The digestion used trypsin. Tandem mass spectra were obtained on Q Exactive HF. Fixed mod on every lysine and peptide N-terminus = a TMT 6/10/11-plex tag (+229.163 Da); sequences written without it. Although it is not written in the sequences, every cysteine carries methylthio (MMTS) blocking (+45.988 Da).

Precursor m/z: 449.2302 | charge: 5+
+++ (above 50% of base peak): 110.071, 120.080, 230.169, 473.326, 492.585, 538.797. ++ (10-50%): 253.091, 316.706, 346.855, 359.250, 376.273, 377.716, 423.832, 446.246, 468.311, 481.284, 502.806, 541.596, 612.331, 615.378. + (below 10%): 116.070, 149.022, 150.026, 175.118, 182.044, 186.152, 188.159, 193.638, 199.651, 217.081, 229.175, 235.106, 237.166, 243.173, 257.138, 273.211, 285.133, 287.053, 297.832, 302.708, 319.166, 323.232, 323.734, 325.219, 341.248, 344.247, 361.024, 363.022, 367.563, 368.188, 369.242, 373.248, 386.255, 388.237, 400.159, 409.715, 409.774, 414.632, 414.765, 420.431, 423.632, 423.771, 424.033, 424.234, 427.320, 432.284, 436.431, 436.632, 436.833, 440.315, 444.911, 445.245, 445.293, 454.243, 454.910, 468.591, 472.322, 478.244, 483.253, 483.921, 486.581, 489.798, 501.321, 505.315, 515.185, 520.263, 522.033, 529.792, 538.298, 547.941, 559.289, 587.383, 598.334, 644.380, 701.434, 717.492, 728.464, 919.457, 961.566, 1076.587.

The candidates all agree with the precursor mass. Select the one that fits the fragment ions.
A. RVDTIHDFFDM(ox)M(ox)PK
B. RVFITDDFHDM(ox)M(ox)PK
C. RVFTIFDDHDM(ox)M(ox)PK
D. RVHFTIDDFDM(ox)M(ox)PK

B, which is RVFITDDFHDM(ox)M(ox)PK.

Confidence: 99%
Peak identities:
- Imm-H, 110.071
- Imm-F, 120.080
- b1 2+, 193.638
- internal TD, 217.081
- whole tag, 230.169
- y2 2+, 237.166
- b2 2+, 243.173
- internal HD, 253.091
- internal FH-CO, 257.138
- internal FH, 285.133
- b3 2+, 316.706
- y1-NH3, 359.250
- b4 2+, 373.248
- y1, 376.273
- internal DFH, 400.159
- b5-H2O 2+, 414.765
- b5 2+, 423.771
- precursor-CH4SO 5+, 436.431
- precursor-CH4SO 5+ 13C, 436.632
- precursor-CH4SO 5+ 13C2, 436.833
- b9 3+, 454.243
- b2-NH3, 468.311
- y2, 473.326
- b6 2+, 481.284
- b10 3+, 492.585
- internal DDFH, 515.185
- b7-H2O 2+, 529.792
- b7 2+, 538.797
- b11 3+, 541.596
- b8 2+, 612.331
- b3-NH3, 615.378
- b4-NH3, 728.464
- b6, 961.566
- b7, 1076.587